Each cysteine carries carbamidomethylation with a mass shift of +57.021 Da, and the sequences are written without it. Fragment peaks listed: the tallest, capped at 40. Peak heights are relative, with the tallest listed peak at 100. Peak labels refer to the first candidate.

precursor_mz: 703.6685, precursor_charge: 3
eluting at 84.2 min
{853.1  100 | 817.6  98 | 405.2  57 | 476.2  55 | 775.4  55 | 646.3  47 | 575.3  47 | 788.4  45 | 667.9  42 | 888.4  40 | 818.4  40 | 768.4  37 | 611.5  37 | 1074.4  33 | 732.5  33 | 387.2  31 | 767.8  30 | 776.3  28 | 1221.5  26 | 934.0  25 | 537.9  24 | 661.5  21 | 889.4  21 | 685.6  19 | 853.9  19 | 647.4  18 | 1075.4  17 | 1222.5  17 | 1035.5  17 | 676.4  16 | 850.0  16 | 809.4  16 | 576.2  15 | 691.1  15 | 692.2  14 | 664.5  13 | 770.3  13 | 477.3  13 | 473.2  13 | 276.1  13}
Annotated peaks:
y2: 276.1
y3: 405.2
y4: 476.2
y5: 575.3
y6: 646.3
y7: 775.4
y8: 888.4
y9: 1035.5
y12²⁺: 661.5
y17²⁺: 934.0
b7: 788.4
b10: 1074.4
b10²⁺: 537.9
b11: 1221.5
b11²⁺: 611.5
b12²⁺: 667.9
b13²⁺: 732.5
b14²⁺: 767.8
b15²⁺: 817.6
b16²⁺: 853.1
y3-H2O: 387.2
b7-H2O: 770.3
y4 isotope: 477.3
y5 isotope: 576.2
y6 isotope: 647.4
y7 isotope: 776.3
y8 isotope: 889.4
b10 isotope: 1075.4
b11 isotope: 1222.5
Peptide matches: {"LESEDDVSQAFLEAVAEEK": "high"}
Modifications: none
Elemental formula: C90H141N21O37
Cleavages seen: 10 of 18
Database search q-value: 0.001

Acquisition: Sample source (organism): Mus musculus. Sample details: material: aortic arch; genotype: Ldlr knockout; medium: high-fat diet; time: 15 weeks of treatment; treatment: control antisense oligonucleotide (ASO-CT). Cleaved with trypsin. The mass spectrometer used was Orbitrap Fusion Lumos, with CID as the fragmentation method. Expect fragment mass errors of up to 0.5 m/z.